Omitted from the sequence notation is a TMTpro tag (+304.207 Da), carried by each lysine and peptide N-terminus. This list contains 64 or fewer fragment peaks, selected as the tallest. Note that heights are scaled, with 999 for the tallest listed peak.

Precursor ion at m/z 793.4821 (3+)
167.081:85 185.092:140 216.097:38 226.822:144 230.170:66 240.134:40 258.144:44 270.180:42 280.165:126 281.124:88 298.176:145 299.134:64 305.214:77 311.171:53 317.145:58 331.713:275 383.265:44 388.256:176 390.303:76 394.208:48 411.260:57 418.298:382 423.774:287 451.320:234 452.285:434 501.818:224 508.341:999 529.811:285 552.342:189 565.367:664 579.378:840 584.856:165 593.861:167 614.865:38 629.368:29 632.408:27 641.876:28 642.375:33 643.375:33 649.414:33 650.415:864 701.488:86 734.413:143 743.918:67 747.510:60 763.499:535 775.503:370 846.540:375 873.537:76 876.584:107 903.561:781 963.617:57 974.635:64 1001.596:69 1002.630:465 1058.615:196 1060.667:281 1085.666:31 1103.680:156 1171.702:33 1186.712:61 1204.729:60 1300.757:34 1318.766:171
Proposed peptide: IFPLAGVTTNPSIIAAGK
Confidence: 99%
Mods: only the fixed ones
Elemental formula: C98[13C]14H186N22[15N]4O29
Calculated mass: 2377.4230 Da
Precursor mass error: +0.6 ppm
Share of listed intensity explained: 71%
Precursor neutral mass: 2377.424 Da
Annotated peaks: y2 (508.341), y4 (650.415), y3 (579.378), b6 (903.561), b2 (565.367), y5 (763.499), b7 (1002.630), b1 (418.298), b5 (846.540), b4 (775.503), y8 (1060.667), y1 (451.320), b10 (1318.766), b8 (1103.680), int. PSI (298.176), int. PS (185.092), int. PSI-H2O (280.165), y6 (876.584), int. NPS-H2O (281.124), int. PS-H2O (167.081), tag ion (305.214), a1 (390.303), int. NPS (299.134), a7 (974.635), b9-H2O (1186.712), a4 (747.510), b9 (1204.729), int. TTN (317.145), y7 (963.617), int. PSII (411.260), int. GVT (258.144), int. GVT-H2O (240.134), int. TN (216.097), b10-H2O (1300.757), b8-H2O (1085.666), y4-H2O (632.408)

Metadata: Digestion: trypsin. Note that the instrument was Orbitrap Fusion Lumos.